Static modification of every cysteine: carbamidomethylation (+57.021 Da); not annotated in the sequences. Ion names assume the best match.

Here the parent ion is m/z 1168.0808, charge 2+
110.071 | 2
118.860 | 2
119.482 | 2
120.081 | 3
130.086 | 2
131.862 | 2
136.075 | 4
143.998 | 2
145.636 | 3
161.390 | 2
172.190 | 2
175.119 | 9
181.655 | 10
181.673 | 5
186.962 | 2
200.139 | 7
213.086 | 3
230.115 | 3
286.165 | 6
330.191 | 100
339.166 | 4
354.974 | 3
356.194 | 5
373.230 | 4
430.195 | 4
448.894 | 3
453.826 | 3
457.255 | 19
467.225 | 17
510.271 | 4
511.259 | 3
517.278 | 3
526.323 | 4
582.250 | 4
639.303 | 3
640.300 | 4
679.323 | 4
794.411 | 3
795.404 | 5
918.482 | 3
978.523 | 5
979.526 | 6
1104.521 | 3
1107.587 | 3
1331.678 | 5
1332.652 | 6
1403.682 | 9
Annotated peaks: y1 175.119; y3 467.225; y4 582.250; y6 794.411; y8 978.523; y9 1107.587; y11 1331.678; b3 356.194; b12++ 679.323; b3-NH3 339.166; b5-H2O 510.271; b5-NH3 511.259; b6-H2O 639.303; b6-NH3 640.300; a2 200.139; QTAE internal 430.195; Imm-H 110.071; Imm-Y 136.075; y8 M+1 979.526
Assignment: NLQTAEIYASHEALVLDYER (prob. 90%)
Mods: none | Elemental formula: C103H159N27O35 | Monoisotopic mass: 2334.1492 Da | Share of listed intensity explained: 31% | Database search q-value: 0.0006 | Species: Mycobacterium tuberculosis | Residues the ladder does not order: N1-Q3, T4-A9, S10-H11, A13-L14, V15-L16, Y18-E19

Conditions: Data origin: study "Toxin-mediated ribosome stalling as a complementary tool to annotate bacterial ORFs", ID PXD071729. The sample is from Mycobacterium tuberculosis H37Rv. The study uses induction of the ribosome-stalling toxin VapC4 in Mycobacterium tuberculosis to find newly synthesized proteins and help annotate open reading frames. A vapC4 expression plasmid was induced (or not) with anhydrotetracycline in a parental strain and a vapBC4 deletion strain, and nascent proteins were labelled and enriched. Enzyme used for proteolysis: trypsin. What were the spectra measured on? Orbitrap Eclipse.